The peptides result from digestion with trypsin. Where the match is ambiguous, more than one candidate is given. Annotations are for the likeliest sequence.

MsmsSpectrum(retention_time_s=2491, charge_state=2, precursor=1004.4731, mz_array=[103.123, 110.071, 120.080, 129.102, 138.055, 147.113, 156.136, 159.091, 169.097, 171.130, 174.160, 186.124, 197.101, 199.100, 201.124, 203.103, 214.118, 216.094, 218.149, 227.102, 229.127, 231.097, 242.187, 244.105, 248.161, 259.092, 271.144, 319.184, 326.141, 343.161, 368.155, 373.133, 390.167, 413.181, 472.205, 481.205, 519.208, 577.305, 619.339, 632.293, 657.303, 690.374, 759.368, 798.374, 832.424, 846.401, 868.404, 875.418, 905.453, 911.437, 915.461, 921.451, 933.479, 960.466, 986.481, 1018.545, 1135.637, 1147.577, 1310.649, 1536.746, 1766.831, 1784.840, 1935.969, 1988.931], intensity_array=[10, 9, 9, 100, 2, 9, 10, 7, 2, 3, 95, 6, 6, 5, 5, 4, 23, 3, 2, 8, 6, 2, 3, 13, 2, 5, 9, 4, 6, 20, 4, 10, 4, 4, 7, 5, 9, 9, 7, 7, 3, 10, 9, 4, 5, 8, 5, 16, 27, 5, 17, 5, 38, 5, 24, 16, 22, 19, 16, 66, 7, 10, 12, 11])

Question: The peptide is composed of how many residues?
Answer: Number of residues: 17.

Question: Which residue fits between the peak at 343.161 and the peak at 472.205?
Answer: The gap is 129.044, which matches glutamate (E), residue mass 129.043.

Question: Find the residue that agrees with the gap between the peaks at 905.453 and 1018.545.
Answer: They sit 113.092 apart, and that matches leucine or isoleucine (L/I) (residue mass 113.084).

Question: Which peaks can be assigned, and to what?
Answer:
m/z 147.113: y1
m/z 248.161: y2
m/z 690.374: y6
m/z 905.453: y8
m/z 1018.545: y9
m/z 1147.577: y10
m/z 1310.649: y11
m/z 1536.746: y13
m/z 214.118: b2
m/z 343.161: b3
m/z 472.205: b4
m/z 129.102: y1-H2O
m/z 186.124: a2
m/z 373.133: internal NEE
m/z 390.167: internal PEY
m/z 519.208: internal EPEY
m/z 632.293: internal PEYEI

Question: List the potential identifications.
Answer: VNEEPEYEINTIEEATK - 0.99

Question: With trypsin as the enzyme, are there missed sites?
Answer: No site was missed.

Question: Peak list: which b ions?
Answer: b2, b3 and b4.

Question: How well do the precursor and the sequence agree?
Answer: Referenced to the computed m/z of 1004.4733, the error is -0.2 ppm.

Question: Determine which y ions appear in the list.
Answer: y1, y2, y6, y8, y9, y10, y11 and y13.